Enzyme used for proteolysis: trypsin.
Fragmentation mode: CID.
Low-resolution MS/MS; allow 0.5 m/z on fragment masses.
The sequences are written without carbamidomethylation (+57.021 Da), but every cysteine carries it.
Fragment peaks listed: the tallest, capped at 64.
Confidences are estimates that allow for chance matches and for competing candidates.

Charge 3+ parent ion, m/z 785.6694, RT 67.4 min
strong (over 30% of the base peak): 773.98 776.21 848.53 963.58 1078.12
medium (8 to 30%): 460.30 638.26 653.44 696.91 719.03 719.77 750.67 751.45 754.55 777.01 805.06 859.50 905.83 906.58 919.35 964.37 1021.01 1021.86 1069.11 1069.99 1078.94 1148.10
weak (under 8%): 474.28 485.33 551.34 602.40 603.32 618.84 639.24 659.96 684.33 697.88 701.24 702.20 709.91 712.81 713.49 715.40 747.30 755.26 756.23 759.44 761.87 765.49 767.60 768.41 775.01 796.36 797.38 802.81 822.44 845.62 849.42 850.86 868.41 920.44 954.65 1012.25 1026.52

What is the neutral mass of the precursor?
Result 2353.986 Da; calc: (m/z − 1.00728) × 3.

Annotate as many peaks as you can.
y4 551.34
y5 +S 638.26
y7 +AI 822.44
y8 +P 919.35
y8 2+ 460.30
y11 2+ +TRE 653.44
y12 2+ +S 696.91
y13 2+ +D 754.55
y14 2+ +T 805.06
y16 2+ +DS 905.83
y18 2+ +DD 1021.01
y19 2+ +N 1078.12
b7 747.30
b13 2+ 719.03
b14 2+ +P 767.60
b16 2+ +AI 859.50
y19-H2O 2+ 1069.11
y15 2+ or b8 848.53
y17 2+ or b9 963.58
y5 iso1 639.24
y8 iso1 920.44

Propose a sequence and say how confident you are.
AENDDDSTDSTREPAISNFDR [99%]

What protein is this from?
Uncharacterized protein (CGI_10012933, K1S6T2), residues 40 to 60 (other genes whose proteins hold it: 1).